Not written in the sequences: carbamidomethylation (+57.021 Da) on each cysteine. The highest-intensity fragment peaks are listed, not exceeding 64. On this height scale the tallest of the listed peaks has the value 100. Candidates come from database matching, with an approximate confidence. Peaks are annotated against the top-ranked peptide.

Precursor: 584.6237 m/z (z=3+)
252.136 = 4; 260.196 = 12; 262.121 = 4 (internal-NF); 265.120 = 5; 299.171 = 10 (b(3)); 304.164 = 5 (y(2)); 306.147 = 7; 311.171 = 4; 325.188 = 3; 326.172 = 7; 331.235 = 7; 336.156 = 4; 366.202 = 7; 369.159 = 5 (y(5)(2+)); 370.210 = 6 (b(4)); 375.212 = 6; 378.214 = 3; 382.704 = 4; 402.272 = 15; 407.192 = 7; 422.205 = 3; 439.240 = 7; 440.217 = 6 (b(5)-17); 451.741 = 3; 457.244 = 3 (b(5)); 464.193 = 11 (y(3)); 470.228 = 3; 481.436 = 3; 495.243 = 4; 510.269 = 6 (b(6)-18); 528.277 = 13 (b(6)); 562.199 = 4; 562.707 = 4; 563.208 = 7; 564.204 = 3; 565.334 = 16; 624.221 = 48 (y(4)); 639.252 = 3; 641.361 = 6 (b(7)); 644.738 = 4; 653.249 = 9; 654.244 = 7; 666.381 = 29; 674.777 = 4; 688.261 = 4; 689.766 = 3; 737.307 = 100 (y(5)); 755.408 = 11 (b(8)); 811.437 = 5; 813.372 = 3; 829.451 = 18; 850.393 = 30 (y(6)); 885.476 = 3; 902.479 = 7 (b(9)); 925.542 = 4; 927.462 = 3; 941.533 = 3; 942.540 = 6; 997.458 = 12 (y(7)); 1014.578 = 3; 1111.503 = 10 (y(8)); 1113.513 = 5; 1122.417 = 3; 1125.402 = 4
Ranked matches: {"AQVASAINFIICCER": 0.99}
Theoretical neutral mass: 1750.8495 Da
Share of listed intensity explained: 51%
Bonds covered: 11 of 14
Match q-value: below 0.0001

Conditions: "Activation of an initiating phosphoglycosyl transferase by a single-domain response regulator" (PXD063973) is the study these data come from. The sample comes from Myxococcus xanthus DK 1622. Sample details: strain: DK1622 background; material: cells. The enzyme used for digestion was trypsin. Run on Orbitrap Exploris 480, fragmented with HCD.